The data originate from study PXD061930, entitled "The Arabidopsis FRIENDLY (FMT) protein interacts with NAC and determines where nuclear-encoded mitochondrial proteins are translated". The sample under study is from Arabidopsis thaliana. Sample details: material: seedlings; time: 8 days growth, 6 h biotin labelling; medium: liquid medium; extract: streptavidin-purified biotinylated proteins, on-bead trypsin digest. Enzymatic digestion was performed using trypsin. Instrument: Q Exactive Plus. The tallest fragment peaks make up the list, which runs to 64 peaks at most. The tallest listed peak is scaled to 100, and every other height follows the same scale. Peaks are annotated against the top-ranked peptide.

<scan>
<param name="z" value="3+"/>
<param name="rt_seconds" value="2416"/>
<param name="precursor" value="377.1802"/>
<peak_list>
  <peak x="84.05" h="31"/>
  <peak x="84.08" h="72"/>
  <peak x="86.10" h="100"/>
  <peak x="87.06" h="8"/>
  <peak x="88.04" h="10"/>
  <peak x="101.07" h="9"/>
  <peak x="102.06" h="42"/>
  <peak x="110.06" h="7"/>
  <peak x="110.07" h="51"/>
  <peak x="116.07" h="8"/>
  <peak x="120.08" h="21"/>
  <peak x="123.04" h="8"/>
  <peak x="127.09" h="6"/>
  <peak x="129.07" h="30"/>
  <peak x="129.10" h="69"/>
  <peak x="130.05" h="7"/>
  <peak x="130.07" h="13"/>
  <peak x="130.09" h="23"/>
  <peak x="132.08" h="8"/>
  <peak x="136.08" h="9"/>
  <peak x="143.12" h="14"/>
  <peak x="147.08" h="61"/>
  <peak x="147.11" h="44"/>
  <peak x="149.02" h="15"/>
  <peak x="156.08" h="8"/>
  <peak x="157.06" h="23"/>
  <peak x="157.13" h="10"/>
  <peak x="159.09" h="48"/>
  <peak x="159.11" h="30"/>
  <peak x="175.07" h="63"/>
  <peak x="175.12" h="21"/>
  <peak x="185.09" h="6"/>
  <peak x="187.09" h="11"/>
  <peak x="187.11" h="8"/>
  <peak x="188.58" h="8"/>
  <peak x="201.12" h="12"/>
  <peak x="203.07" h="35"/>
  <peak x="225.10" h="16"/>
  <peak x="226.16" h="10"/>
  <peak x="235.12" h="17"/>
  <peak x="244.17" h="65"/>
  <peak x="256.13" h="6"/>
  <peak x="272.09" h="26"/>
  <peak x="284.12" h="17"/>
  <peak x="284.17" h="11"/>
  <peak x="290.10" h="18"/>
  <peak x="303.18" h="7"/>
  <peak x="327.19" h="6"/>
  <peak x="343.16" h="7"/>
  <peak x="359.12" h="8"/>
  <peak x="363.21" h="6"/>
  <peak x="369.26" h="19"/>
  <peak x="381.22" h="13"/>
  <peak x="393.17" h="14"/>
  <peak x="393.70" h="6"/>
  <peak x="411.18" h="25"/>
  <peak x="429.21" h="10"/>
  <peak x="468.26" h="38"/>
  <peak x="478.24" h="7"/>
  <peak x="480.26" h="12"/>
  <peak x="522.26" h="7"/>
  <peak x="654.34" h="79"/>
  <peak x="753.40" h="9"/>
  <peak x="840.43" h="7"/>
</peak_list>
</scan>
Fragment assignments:
y_1 +K 147.11
y_2 +P 244.17
y_3 +H 381.22
y_4 +S 468.26
y_5 +W 654.34
y_6 +V 753.40
y_7 +S 840.43
y_8^2 +D 478.24
b_2 +SS 175.07
b_3 +D 290.10
y_1-H2O 129.10
y_1-NH3 130.09
y_2-H2O 226.16
y_3-H2O 363.21
b_2-H2O 157.06
b_3-H2O 272.09
b_4-H2O 359.12
a_2 147.08
int(SV-CO) 159.11
int(SV) 187.11
int(SD) 203.07
int(SH) 225.10
int(HP) 235.12
int(WSH-H2O) 393.17
int(WSH) 411.18
imm(K-NH3) 84.08
imm(D) 88.04
imm(H) 110.07
imm(W) 159.09
Best match: SSDSVWSHPK (confidence 99%)
Mods: none
Formula: C49H72N14O17
Precursor error: -1.1 ppm
Share of listed intensity explained: 63%
Bonds covered: 8 of 9
Precursor neutral mass: 1128.519 Da